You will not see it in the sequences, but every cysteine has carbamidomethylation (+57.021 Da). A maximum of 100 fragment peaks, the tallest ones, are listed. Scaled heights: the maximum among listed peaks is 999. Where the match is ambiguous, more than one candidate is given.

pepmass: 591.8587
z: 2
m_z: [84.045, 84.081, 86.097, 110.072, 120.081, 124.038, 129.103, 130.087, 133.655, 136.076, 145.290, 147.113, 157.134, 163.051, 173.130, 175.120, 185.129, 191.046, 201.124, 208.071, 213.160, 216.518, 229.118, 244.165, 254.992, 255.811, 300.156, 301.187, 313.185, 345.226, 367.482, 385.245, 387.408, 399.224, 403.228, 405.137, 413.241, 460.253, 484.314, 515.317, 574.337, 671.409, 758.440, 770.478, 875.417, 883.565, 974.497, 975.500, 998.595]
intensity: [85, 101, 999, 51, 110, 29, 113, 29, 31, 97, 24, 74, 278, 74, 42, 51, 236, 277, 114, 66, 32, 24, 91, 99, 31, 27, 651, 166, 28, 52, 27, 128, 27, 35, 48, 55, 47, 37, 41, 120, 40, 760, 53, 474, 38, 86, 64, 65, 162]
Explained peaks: K-NH3 immonium (84.081), L/I immonium (86.097), y1-H2O (129.103), y1-NH3 (130.087), y1 (147.113), a2 (157.134), internal-VT-CO (173.130), b2 (185.129), internal-VT (201.124), internal-LV (213.160), internal-DL (229.118), y2 (244.165), b3 (300.156), y3 (301.187), a4 (385.245), internal-ADLV (399.224), b4 (413.241), y5 (515.317), y7 (671.409), y8 (770.478), y9 (883.565), y10 (998.595)
Ranking:
#1 LADLVGVTLGPK [99%]
Calculated mass: 1181.7020 Da | Cleavages seen: 8 of 11 | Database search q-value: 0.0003 | Residues whose order the peaks leave open: L1-A2, G6-V7, T8-L9

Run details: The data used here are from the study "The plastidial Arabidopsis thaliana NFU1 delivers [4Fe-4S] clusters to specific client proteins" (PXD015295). This sample is of Arabidopsis thaliana origin. Sample conditions: material: seedlings; time: 14 days; extract: anti-GFP co-immunoprecipitate. The digest was prepared with trypsin. Tandem mass spectra were obtained on Q Exactive. The peak lists were processed by MaxQuant, which moves fragments of known charge to their 1+ m/z.